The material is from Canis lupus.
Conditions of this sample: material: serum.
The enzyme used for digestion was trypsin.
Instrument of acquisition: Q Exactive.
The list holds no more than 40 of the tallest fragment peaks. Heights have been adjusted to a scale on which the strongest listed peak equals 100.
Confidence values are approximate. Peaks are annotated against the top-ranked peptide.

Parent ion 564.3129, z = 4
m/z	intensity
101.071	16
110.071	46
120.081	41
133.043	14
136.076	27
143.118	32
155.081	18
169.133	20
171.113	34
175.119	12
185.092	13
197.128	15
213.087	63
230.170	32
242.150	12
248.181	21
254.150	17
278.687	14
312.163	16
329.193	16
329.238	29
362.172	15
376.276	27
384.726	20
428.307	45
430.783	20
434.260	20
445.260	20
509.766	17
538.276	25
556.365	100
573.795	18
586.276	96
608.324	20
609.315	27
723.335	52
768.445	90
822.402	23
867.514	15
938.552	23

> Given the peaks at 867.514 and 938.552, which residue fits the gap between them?
A gap of 71.038 fits alanine (A), residue mass 71.037.

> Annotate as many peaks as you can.
175.119 y1 +R, 329.193 y3 +PG, 586.276 y5 +PC[Carbamidomethyl], 723.335 y6 +H, 362.172 y6++, 822.402 y7 +V, 509.766 y9++ +PV, 538.276 y10++ +G, 573.795 y11++ +A, 609.315 y12++ +A, 329.238 b1 +[TMT6plex]-V, 428.307 b2 +V, 556.365 b3 +Q, 768.445 b5 +PD, 867.514 b6 +V, 938.552 b7 +A, 312.163 y3-NH3, 143.118 internal VA-CO, 155.081 internal GP, 169.133 internal PV-CO, 171.113 internal VA, 185.092 internal PD-CO, 197.128 internal PV, 213.087 internal PD, 242.150 internal AVA, 254.150 internal GPV, 101.071 Q immonium, 110.071 H immonium, 133.043 C(cam) immonium, 230.170 whole tag

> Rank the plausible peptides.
{"[TMT6plex]-VVQPDVAVAAGPVVHPC[Carbamidomethyl]PGR": "99%"}

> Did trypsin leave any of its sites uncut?
No missed sites.